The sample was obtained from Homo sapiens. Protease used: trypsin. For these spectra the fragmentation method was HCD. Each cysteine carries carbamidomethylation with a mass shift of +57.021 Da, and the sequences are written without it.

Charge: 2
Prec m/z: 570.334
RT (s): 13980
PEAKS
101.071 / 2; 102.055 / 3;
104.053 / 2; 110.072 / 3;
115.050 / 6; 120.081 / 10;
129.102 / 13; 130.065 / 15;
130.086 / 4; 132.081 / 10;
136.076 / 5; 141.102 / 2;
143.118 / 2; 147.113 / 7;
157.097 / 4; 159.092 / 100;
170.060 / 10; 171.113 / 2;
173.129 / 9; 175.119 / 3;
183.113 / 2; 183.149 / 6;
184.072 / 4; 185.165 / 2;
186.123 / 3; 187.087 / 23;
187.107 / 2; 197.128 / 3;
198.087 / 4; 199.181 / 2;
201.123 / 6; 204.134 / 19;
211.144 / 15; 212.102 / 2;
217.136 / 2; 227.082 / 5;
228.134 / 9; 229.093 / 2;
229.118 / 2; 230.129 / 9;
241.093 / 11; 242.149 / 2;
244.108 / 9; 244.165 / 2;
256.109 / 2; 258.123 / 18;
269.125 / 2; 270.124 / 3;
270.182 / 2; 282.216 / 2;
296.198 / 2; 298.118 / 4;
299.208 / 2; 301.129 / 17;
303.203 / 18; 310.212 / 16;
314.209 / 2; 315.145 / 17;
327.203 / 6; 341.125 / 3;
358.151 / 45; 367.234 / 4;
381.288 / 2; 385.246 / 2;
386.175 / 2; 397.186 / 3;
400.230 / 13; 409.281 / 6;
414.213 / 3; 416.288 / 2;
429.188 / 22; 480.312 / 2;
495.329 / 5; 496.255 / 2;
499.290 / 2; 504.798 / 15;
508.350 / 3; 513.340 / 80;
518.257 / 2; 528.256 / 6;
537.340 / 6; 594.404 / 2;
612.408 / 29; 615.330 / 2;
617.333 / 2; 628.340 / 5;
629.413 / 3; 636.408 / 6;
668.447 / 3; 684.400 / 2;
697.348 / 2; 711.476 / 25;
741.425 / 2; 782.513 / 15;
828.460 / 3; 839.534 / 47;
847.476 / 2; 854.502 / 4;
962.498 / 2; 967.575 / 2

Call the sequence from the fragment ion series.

With m/z 570.334 and charge 2+, the precursor has a neutral mass of 1138.653 Da.

Take water plus a proton (19.018) as the start and read the y series from the C-terminus:
y1 147.113: +128.095 = K
y2 204.134: +57.021 = G
y3 303.203: +99.069 = V
y4 416.288: +113.085 = L/I
y5 513.340: +97.052 = P
y6 612.408: +99.068 = V
y7 711.476: +99.068 = V
y8 782.513: +71.037 = A
y9 839.534: +57.021 = G
Subtracting the last y ion from MH+: 300.13 = a gap, perhaps H + Y, or N + W

For the b series, read from the N-terminus and start from a proton (1.007):
b? 115.050: +114.043 = perhaps N, or G + G
b? 301.129: +186.079 = W
b? 358.151: +57.022 = G
b? 429.188: +71.037 = A
b? 528.256: +99.068 = V

These steps get as far as {114.043}WGAVVPLVGK, leaving the gaps open. Leu and Ile weigh the same, so both are written L.

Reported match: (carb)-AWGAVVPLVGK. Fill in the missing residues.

(carb)-A accounts for the 114.043 gap (calc. 114.043).
The whole peptide comes to 1138.650 Da, against 1138.653 measured.

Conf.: 99%
Assigned peaks:
m/z 115.050: b1
m/z 129.102: y1-H2O
m/z 130.086: y1-NH3
m/z 143.118: int AV-CO
m/z 147.113: y1
m/z 157.097: int VG
m/z 159.092: immonium W
m/z 171.113: int AV
m/z 183.149: int PL-CO
m/z 186.123: y2-H2O
m/z 187.107: y2-NH3
m/z 197.128: int VP
m/z 204.134: y2
m/z 211.144: int PL
m/z 228.134: int GAV
m/z 244.108: int WG
m/z 270.182: int AVV
m/z 296.198: int VVP
m/z 301.129: b2
m/z 303.203: y3
m/z 310.212: int VPL
m/z 315.145: int WGA
m/z 327.203: int GAVV
m/z 358.151: b3
m/z 367.234: int AVVP
m/z 409.281: int VVPL
m/z 414.213: int WGAV
m/z 416.288: y4
m/z 429.188: b4
m/z 504.798: y10-NH3++
m/z 513.340: y5
m/z 528.256: b5
m/z 612.408: y6
m/z 711.476: y7
m/z 782.513: y8
m/z 839.534: y9